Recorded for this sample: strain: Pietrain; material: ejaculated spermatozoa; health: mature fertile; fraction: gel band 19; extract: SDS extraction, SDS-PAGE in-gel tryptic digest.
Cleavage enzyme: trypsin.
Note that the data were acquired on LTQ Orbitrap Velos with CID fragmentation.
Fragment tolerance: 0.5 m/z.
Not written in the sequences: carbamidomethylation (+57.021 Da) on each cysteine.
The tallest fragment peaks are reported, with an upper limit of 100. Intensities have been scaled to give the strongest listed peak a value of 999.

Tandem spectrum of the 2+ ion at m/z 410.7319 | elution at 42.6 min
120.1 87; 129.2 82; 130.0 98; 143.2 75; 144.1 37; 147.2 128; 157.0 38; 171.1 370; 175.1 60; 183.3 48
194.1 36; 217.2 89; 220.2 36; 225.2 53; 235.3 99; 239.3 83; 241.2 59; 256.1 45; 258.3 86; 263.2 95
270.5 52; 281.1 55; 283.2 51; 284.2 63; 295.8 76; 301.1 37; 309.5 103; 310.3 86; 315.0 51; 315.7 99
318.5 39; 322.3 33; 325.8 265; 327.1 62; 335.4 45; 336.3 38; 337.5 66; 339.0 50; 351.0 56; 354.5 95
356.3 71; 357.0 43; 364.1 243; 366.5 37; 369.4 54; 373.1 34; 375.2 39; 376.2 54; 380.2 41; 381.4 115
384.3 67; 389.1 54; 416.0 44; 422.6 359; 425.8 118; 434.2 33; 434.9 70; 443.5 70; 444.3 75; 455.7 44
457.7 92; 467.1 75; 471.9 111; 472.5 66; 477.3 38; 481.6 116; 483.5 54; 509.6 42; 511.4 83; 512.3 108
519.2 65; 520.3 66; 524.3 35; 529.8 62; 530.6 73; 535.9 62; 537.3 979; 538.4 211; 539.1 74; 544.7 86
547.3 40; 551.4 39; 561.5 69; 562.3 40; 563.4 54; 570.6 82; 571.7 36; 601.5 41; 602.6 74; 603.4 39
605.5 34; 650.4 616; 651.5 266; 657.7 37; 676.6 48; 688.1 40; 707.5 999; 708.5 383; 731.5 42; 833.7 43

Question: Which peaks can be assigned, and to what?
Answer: y1 +K 147.2 | y4 +DFQ 537.3 | y5 +I 650.4 | y5^2 325.8 | y6 +G 707.5 | y6^2 354.5 | b2 +LG 171.1 | b3 +I 284.2 | y1-H2O 129.2 | y4-NH3 520.3 | b4-H2O 381.4 | a2 143.2 | imm F 120.1 | y4 M+1 538.4 | y5 M+1 651.5 | y6 M+1 708.5

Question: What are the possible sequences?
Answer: LGIDFQK
Est. probability: 0.90

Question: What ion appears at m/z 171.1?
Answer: At m/z 171.1 the ion is b2, which denotes the first 2 residues (LG), charge 1+.

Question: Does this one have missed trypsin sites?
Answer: Zero missed sites.